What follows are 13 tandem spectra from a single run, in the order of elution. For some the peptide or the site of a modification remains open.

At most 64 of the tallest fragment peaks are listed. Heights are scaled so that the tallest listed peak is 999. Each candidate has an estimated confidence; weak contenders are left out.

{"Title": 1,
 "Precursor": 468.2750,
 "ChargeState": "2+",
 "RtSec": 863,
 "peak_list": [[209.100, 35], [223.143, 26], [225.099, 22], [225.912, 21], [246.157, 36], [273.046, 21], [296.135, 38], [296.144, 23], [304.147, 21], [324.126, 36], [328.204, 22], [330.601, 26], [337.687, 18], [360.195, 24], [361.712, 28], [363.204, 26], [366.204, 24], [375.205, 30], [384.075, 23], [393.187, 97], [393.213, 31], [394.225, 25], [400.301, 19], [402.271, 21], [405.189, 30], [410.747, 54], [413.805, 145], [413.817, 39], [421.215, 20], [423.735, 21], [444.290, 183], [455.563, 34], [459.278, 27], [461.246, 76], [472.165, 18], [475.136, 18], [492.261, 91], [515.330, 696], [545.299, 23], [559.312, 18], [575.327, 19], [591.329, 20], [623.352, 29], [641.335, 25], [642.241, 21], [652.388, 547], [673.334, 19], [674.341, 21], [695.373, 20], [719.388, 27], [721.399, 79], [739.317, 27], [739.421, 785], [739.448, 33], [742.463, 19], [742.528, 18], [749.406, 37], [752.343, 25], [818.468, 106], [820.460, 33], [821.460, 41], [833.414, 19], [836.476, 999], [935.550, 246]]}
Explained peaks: none made
Putative IDs: unidentified

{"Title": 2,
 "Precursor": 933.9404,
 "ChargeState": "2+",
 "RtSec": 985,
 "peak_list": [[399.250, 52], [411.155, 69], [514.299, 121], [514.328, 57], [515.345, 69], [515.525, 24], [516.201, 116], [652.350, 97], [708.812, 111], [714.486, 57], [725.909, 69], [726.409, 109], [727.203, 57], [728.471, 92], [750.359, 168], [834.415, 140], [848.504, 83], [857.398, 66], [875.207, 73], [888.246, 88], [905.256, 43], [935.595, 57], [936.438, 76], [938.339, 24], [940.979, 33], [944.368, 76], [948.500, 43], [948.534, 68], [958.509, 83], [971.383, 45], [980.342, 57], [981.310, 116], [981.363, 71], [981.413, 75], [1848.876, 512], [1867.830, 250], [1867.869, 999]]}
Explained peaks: none made
Putative IDs: no confident match

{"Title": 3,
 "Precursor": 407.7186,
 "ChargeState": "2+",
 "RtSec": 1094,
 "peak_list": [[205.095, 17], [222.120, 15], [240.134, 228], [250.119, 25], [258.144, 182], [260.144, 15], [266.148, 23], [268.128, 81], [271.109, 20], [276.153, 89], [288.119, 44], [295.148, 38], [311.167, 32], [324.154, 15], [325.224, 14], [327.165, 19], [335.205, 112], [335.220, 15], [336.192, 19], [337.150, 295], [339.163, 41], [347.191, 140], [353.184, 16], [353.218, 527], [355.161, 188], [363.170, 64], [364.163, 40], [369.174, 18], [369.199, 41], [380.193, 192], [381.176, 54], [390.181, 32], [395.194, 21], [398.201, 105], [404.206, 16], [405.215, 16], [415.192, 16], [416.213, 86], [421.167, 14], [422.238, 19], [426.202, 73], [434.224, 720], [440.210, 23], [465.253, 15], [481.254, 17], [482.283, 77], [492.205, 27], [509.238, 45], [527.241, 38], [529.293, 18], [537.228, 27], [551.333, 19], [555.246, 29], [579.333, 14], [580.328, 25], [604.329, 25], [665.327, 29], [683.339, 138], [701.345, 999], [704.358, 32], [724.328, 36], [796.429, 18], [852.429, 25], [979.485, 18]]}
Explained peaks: none made
Putative IDs: no peptide assigned

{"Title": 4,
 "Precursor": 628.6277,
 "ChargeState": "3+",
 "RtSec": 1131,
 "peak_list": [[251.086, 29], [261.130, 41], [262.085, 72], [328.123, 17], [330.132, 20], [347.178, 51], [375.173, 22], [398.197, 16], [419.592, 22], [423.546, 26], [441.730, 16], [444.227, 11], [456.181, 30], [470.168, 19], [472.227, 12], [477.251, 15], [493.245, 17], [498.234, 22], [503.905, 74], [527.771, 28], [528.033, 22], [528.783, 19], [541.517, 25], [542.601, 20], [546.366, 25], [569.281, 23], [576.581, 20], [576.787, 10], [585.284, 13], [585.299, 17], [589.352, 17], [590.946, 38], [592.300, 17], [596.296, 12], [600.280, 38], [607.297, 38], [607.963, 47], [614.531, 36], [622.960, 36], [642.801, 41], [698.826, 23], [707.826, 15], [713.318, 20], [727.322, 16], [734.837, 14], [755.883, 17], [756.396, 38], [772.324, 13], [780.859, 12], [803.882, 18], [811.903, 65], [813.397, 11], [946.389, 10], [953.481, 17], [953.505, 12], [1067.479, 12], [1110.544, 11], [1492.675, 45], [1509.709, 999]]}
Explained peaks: 262.085: b3, 347.178: a4, 375.173: b4, 441.730: y8^2+, 444.227: y4, 472.227: b5, 477.251: y9^2+, 527.771: y10^2+, 585.284: y11^2+, 600.280: b6, 607.297: parent-CH4SO^3+, 622.960: parent-NH3^3+, 642.801: y12^2+, 811.903: y15^2+, 953.481: y9, 1492.675: y14-NH3, 1509.709: y14
Putative IDs:
1. GGM[Oxidation]LPQDDTAPGQRPGDR - 99%
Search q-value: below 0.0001
Protein: Beta-barrel assembly machine (BAM) protein BamE (bamE, A0A0H3C826)
Taxon: Caulobacter vibrioides

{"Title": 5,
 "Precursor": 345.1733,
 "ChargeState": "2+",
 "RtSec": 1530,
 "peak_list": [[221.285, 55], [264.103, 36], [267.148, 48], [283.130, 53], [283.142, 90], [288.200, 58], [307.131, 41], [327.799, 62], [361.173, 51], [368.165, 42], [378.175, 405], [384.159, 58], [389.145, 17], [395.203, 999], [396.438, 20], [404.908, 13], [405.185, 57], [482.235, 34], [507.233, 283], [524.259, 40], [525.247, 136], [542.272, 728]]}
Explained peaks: none made
Putative IDs: no reliable match

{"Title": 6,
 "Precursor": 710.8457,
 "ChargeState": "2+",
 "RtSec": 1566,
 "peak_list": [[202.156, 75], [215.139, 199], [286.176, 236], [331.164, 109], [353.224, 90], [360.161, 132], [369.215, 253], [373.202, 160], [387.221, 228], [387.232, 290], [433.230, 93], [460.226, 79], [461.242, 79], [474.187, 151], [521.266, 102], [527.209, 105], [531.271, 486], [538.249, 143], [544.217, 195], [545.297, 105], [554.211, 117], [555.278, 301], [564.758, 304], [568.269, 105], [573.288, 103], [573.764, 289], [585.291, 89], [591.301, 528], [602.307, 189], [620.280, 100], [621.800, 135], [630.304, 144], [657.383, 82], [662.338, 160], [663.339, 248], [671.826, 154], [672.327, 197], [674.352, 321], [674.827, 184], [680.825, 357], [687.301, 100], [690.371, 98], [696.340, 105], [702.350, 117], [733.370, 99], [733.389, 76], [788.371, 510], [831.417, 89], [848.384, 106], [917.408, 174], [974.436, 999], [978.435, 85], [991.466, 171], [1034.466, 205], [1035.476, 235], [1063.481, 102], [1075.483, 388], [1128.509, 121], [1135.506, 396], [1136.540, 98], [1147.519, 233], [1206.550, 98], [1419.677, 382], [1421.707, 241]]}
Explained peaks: none made
Putative IDs: none found

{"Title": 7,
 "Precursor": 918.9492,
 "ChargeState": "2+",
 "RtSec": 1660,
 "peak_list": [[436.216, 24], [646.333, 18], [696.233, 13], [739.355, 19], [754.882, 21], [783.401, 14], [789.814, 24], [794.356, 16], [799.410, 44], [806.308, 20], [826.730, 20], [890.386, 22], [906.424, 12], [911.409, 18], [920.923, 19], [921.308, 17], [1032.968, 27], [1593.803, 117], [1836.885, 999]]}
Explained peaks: none made
Putative IDs: no reliable match

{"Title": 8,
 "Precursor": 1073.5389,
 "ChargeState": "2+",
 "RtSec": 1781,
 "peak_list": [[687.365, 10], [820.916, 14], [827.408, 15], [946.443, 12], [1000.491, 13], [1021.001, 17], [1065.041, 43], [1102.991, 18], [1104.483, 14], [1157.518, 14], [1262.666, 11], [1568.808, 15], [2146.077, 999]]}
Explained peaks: 1000.491: b17^2+, 1065.041: parent-NH3^2+, 1157.518: b10, 1568.808: y13, 2146.077: parent
Putative IDs:
1. VLFSMHEQGQTPERPYVK - 60%
2. another sequence or form - 40%

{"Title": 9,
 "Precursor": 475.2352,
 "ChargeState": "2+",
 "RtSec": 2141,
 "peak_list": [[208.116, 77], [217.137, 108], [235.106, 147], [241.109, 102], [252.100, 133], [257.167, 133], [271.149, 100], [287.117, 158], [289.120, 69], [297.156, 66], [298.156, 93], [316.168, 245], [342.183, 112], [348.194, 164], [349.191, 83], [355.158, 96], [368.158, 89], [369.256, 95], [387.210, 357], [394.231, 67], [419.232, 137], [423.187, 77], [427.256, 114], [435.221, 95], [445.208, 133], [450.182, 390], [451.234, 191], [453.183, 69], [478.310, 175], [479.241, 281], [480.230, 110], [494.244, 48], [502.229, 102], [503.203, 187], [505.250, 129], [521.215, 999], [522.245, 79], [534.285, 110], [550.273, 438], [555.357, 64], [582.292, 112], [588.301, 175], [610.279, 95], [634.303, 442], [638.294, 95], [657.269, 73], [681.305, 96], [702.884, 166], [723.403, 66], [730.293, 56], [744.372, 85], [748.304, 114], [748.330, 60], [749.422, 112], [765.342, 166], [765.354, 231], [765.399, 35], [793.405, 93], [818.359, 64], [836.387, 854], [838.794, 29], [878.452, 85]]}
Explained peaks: none made
Putative IDs: none found

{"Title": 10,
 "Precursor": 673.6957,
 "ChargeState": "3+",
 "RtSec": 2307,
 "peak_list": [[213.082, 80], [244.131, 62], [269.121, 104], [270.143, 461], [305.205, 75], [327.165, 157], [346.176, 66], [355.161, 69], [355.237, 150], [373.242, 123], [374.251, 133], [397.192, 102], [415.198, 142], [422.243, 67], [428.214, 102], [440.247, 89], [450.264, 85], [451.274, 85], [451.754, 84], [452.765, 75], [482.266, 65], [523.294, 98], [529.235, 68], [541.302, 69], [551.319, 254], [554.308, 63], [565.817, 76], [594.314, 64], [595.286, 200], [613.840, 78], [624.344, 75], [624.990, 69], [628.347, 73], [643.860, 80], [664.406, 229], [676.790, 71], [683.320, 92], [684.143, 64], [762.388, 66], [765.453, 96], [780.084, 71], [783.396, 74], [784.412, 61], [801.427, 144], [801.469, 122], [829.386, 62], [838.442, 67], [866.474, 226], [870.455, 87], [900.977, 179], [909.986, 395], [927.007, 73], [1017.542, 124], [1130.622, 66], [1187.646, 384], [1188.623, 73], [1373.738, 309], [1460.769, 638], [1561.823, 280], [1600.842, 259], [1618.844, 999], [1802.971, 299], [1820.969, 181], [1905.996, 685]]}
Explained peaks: 244.131: SVG internal, 270.143: b3-H2O, 440.247: b5-H2O, 450.264: y4, 451.754: y8^2+, 541.302: b6-H2O, 551.319: y5, 565.817: y10^2+, 594.314: y11^2+, 643.860: y12^2+, 664.406: y6, 801.427: y16-NH3^2+, 801.469: y7, 866.474: y17^2+, 900.977: y18-H2O^2+, 909.986: y18^2+, 1017.542: y9, 1130.622: y10, 1187.646: y11, 1373.738: y13, 1460.769: y14, 1561.823: y15, 1600.842: y16-H2O, 1618.844: y16, 1905.996: y19
Putative IDs:
1. LSSLGTSSVGLDTHLTFVGK - 99%
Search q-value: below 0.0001
Protein: Flagellin FljL (fljL, P18914)
Taxon: Caulobacter vibrioides

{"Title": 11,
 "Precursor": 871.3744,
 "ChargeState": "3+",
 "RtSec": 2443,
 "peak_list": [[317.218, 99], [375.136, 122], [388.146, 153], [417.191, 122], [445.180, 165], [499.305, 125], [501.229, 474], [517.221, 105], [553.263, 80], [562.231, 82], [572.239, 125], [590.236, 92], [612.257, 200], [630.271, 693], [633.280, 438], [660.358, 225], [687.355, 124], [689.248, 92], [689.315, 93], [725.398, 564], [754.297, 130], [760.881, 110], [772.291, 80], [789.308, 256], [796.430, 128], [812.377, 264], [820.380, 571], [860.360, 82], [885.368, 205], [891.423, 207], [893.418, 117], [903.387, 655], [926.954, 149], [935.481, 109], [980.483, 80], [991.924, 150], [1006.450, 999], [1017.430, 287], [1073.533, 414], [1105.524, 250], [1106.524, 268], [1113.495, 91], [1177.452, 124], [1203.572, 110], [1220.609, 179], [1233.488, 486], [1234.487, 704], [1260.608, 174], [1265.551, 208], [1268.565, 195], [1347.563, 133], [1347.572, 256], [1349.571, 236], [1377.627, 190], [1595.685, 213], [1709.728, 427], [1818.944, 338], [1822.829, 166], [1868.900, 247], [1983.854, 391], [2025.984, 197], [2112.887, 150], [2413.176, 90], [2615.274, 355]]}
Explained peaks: 317.218: y3, 388.146: b4, 501.229: b5, 553.263: y10^2+, 612.257: b6-H2O, 630.271: b6, 633.280: y11^2+, 660.358: y6, 772.291: b7-H2O, 820.380: y7, 885.368: b8-H2O, 891.423: y8, 903.387: b8, 991.924: y17^2+, 1006.450: y9, 1017.430: b9, 1105.524: y10, 1106.524: y10 isotope, 1177.452: b10, 1234.487: b11, 1265.551: y11, 1347.563: b12, 1595.685: y14, 1709.728: y15, 1822.829: y16
Putative IDs:
1. DGSQLEC[Carbamidomethyl]INC[Carbamidomethyl]GLC[Carbamidomethyl]VDAC[Carbamidomethyl]DDILGK - 99%
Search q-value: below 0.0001
Protein: Polyferredoxin protein fixG (fixG, A0A0H3C861)
Taxon: Caulobacter vibrioides

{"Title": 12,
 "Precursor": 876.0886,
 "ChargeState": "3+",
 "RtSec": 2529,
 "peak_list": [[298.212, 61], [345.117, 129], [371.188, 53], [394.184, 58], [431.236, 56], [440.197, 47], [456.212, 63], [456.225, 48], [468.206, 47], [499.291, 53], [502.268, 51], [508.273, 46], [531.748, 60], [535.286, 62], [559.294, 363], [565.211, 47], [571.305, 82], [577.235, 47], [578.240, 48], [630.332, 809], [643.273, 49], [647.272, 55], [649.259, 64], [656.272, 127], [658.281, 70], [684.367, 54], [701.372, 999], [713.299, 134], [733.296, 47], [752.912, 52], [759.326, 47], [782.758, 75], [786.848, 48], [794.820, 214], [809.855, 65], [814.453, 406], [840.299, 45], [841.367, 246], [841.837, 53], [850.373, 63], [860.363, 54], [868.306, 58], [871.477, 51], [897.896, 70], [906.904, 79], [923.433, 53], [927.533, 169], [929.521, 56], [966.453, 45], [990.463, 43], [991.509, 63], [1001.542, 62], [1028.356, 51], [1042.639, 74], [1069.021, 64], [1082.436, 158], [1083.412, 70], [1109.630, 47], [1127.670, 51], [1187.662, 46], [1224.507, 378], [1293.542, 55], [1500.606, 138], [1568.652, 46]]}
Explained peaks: 298.212: LLA internal, 371.188: b4, 431.236: y4, 502.268: y5, 559.294: y6, 571.305: b6, 630.332: y7, 701.372: y8, 814.453: y9, 860.363: b8-H2O, 927.533: y10, 1069.021: y22-H2O^2+, 1082.436: b10, 1109.630: y12-H2O, 1127.670: y12, 1224.507: b12, 1293.542: b13-H2O, 1568.652: b16-H2O
Putative IDs:
1. SPVSTVC[Carbamidomethyl]M[Oxidation]GM[Oxidation]AASMGSLLLAAGAAGQR - 90%
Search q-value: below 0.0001
Protein: ATP-dependent Clp protease proteolytic subunit (clpP, B8GX16)
Taxon: Caulobacter vibrioides

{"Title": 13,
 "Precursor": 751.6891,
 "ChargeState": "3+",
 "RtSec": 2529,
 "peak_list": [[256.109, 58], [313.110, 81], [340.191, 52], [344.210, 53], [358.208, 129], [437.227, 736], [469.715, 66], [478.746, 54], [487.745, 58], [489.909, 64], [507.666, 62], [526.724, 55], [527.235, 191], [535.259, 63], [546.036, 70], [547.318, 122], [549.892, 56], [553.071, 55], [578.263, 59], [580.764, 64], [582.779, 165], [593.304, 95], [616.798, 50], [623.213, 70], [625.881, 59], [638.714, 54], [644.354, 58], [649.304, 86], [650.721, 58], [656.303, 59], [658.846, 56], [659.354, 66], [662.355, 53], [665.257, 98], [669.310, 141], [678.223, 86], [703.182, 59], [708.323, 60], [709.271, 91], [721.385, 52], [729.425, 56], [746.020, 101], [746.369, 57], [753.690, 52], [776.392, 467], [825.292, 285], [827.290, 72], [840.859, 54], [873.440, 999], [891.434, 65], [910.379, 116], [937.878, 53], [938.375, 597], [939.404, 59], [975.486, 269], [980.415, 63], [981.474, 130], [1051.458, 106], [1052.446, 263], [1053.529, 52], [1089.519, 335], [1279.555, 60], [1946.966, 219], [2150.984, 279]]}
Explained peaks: 256.109: b3-H2O, 437.227: y9^2+, 478.746: y10-H2O^2+, 487.745: y10^2+, 547.318: y5, 662.355: y6, 678.223: b6, 746.020: parent-NH3^3+, 776.392: y8, 825.292: b7, 873.440: y9, 910.379: a8, 938.375: b8, 981.474: y18-H2O^2+, 1051.458: b9, 1089.519: y11, 1279.555: b11
Putative IDs:
1. AMAEC[Carbamidomethyl]DFILIDTPGGDSAITR - 99%
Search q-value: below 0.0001
Protein: Division plane positioning ATPase MipZ (mipZ, A0A0H3CA70)
Taxon: Caulobacter vibrioides

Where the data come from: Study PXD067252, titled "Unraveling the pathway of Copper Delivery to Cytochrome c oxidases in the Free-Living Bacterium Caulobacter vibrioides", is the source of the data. The sample was obtained from Caulobacter vibrioides NA1000. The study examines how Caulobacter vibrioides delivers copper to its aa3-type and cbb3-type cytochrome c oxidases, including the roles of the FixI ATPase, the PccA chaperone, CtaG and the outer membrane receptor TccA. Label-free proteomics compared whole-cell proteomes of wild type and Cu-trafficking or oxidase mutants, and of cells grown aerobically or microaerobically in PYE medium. Sample conditions: strain: NA1000; material: whole cells. Cleaved with trypsin. Spectrometer: timsTOF Pro.